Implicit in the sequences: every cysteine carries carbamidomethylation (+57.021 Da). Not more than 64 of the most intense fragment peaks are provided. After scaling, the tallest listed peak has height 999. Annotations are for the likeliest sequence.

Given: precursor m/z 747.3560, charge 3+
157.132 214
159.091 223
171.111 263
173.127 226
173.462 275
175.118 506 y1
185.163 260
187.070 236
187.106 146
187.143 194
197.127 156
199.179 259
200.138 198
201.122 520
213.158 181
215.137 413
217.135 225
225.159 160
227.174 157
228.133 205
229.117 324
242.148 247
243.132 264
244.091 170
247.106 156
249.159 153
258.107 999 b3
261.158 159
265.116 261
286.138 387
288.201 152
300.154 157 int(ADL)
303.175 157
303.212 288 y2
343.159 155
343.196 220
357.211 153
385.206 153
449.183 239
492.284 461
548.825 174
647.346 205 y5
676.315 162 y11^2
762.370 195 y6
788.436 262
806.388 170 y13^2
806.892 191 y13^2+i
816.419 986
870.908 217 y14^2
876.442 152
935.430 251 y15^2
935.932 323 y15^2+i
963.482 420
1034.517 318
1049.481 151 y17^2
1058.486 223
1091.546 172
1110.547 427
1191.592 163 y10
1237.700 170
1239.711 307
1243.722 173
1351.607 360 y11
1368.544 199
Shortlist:
- AADLEEFICTNTIDQTDKR (prob. 99%)
Calculated monoisotopic mass: 2239.0427 Da; Backbone bonds with an ion: 11 of 18; Observed mass: 2239.046 Da

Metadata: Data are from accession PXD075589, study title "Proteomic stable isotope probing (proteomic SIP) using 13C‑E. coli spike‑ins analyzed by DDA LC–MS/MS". Fecal and culture pellets lysed in SDS/DTT with sonication, TCA/acetone precipitation, urea resolubilisation, iodoacetamide alkylation, FASP trypsin digestion, desalting; spike-in mixes analysed by nanoLC-MS/MS (XSelect CSH C18) on Orbitrap Fusion in DDA mode. Experimental condition: organism: mouse gut microbiome with Escherichia coli spike-in; material: feces peptides spiked with E. coli peptides; treatment: 13C-labeled E. coli peptide spike-in; dose: 50 atom% 13C. Proteolysis: trypsin. Which instrument and fragmentation? Orbitrap Fusion and HCD.